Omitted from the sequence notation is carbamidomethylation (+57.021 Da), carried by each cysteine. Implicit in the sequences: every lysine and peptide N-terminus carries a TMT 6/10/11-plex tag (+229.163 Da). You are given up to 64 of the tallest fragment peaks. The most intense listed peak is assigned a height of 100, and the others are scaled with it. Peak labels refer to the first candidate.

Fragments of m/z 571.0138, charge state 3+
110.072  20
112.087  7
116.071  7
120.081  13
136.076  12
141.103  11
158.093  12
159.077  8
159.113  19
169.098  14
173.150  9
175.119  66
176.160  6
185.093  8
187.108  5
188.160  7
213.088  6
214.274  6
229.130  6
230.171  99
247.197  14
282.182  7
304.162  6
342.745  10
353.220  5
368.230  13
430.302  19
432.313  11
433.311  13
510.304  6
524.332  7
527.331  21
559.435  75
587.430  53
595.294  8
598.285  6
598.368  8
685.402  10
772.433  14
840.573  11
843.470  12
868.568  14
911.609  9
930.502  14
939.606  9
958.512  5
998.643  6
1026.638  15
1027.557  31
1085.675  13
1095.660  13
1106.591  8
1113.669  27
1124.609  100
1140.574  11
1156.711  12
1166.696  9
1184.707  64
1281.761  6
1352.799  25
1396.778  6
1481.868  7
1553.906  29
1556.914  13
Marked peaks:
y1: 175.119
y5: 527.331
y6: 598.368
y7: 685.402
y8: 772.433
y9: 843.470
y10: 930.502
y11: 1027.557
y12: 1124.609
b1: 587.430
b2++: 342.745
b4: 868.568
b5: 939.606
b6: 1026.638
b7: 1113.669
b8: 1184.707
b9: 1281.761
b10: 1352.799
y1-NH3: 158.093
y2-NH3: 229.130
y5-NH3: 510.304
y12-H2O: 1106.591
b7-H2O: 1095.660
b8-H2O: 1166.696
a1: 559.435
a4: 840.573
a5: 911.609
a6: 998.643
a7: 1085.675
a8: 1156.711
int(AP-CO): 141.103
int(SA): 159.077
int(AP): 169.098
int(PS): 185.093
int(PAL): 282.182
int(APAL): 353.220
imm. R-NH3: 112.087
whole tag: 230.171
Peptide candidates:
#1 KPPSASSAPALAR (0.99)
Mods: only the fixed ones | Bonds covered: 11 of 12 | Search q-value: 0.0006 | Protein: RNA-binding protein MEX3D (MEX3D, Q86XN8) | Residues: 586-598 | Taxon: Homo sapiens | Measured neutral mass: 1710.020 Da | Stretches of unproven order: L11-A12

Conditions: The sample was sourced from Homo sapiens. Conditions of this sample: strain: iPSC line with NKX2-1 GFP and SFTPC tdTomato reporters; material: iPSC-derived alveolar epithelial type 2 cells; genotype: doxycycline-inducible KRAS G12D in AAVS1; extract: whole proteome; tmt mix: doxycycline vs vehicle. Digest: trypsin. The experiment used Q Exactive HF-X as its mass spectrometer. Charge deconvolution was applied to those fragments whose charge was readable.